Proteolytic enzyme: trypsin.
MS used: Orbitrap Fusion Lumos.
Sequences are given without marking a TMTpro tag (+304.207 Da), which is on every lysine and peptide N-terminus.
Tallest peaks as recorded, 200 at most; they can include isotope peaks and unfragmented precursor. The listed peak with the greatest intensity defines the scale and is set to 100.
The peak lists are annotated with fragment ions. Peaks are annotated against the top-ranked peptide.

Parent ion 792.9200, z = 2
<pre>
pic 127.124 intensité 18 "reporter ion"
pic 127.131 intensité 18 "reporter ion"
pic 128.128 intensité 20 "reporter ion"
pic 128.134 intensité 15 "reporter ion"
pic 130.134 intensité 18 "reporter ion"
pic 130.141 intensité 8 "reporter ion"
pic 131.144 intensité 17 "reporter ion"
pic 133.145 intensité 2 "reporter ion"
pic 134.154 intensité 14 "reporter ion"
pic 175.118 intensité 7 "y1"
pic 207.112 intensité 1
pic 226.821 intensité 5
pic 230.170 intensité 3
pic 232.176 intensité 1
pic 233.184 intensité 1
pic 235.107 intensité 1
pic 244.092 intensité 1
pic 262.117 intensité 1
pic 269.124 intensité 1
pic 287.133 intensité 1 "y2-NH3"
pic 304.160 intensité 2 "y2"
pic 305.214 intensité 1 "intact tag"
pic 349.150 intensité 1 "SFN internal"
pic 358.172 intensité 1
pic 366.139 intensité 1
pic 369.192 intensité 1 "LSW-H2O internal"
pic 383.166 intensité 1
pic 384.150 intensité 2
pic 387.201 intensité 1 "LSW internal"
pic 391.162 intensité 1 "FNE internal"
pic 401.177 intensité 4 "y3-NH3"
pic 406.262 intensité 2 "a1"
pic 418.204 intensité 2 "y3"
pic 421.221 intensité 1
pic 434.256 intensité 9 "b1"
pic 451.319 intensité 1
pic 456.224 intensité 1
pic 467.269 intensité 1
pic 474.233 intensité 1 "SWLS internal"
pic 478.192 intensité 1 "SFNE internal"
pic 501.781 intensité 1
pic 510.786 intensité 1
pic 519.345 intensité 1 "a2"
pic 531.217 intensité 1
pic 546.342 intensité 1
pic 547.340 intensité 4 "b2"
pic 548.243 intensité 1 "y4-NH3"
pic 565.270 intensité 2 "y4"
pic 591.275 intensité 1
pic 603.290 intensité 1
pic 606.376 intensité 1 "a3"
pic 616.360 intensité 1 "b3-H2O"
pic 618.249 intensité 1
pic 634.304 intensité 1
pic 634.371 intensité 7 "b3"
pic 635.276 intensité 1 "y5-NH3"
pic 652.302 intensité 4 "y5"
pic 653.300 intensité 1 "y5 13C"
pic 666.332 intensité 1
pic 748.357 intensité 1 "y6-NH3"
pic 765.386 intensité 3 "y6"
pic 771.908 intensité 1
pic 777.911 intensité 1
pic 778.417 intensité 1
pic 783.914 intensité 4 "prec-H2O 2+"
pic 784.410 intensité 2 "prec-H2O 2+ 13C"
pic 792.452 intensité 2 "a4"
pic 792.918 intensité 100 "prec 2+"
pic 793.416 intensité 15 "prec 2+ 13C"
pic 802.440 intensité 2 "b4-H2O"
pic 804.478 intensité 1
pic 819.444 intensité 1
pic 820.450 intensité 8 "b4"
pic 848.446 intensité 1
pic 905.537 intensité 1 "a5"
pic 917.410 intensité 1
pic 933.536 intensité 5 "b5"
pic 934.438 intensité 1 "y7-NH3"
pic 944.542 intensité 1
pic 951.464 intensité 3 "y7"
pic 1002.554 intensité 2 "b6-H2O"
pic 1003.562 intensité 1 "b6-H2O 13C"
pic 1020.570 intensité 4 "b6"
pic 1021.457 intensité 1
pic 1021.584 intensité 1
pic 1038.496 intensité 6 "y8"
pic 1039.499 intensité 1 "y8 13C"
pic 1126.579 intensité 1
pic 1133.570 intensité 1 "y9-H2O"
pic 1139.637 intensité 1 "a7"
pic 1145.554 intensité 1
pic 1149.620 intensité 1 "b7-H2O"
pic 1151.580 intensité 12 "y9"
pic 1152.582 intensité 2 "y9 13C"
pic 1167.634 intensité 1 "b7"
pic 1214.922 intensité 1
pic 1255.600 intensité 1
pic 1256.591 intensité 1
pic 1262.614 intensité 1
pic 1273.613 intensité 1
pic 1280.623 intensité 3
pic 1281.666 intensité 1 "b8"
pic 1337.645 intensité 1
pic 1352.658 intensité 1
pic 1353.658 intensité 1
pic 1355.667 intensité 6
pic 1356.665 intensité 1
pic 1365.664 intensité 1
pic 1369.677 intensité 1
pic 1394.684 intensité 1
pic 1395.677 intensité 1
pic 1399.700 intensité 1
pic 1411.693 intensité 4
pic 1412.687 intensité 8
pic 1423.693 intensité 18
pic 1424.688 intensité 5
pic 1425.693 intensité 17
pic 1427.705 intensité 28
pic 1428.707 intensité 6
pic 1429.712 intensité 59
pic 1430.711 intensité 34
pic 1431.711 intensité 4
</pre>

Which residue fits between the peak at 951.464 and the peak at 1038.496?
The residue mass of serine (S) is 87.032, which matches the gap of 87.032.

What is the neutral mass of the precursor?
1583.825 Da [(m/z − 1.00728) × 2].

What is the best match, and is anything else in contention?
ELSWLSFNER
Chance of being right: 0.99

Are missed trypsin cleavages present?
The peptide contains none.

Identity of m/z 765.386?
The peak at m/z 765.386 is y6: the last 6 residues (LSFNER), charge 1+.

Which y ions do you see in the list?
y1, y2, y3, y4, y5, y6, y7, y8 and y9.

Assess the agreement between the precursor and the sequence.
-0.9 ppm, based on a calculated m/z of 792.9207.